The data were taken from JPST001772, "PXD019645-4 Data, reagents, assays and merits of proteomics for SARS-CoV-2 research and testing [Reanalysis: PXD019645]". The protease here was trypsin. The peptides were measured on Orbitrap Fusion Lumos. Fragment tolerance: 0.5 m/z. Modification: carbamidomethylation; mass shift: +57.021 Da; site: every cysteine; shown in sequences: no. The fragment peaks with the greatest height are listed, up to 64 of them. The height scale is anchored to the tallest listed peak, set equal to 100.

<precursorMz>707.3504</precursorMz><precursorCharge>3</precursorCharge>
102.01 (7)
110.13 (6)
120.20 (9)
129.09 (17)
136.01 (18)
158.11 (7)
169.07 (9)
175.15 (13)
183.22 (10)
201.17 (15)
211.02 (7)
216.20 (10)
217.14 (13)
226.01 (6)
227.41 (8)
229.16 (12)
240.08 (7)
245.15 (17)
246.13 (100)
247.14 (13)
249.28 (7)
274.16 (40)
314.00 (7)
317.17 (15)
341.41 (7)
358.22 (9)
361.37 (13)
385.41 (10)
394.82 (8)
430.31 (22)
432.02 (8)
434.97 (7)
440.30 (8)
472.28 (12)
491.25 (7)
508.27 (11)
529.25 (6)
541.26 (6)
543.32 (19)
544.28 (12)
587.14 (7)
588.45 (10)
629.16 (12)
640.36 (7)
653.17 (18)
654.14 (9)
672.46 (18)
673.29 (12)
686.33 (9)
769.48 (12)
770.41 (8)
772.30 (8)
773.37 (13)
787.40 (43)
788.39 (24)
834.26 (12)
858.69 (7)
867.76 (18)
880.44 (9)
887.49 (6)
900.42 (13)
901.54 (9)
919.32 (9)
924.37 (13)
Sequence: CILCSKDEVDLDELLAAR
Confidence: 0.99
PTMs: only the fixed ones
Elemental formula: C88H150N24O32S2
Calculated mass: 2119.0289 Da
Mass error: +0.2 ppm
Share of listed intensity explained: 42%
Backbone bonds with an ion: 10 of 17
Order taken from the database: C1-I2, L3-V9
Interpreted peaks: 175.15 = y1, 246.13 = y2, 317.17 = y3, 430.31 = y4, 543.32 = y5, 672.46 = y6, 787.40 = y7, 900.42 = y8, 508.27 = y9(2+), 274.16 = b2, 158.11 = y1-NH3, 229.16 = y2-NH3, 529.25 = b4-H2O, 788.39 = y7 13C, 901.54 = y8 13C